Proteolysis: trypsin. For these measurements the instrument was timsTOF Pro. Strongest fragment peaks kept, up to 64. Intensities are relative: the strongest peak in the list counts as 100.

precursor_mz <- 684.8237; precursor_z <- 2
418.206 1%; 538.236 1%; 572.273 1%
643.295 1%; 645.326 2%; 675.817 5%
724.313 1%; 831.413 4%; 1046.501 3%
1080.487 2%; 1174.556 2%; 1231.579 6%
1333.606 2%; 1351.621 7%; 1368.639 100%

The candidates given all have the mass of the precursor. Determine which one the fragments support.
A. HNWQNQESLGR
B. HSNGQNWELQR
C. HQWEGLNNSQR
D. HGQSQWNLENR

Answer: D, HGQSQWNLENR. The matched b and y ions number 1 for A, 1 for B, 1 for C and 9 for D.

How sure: 0.99
Ion assignments: y3 = 418.206, b5 = 538.236, y5 = 645.326, precursor-H2O++ = 675.817, b6 = 724.313, y6 = 831.413, y8 = 1046.501, b9 = 1080.487, y9 = 1174.556, y10 = 1231.579, precursor = 1368.639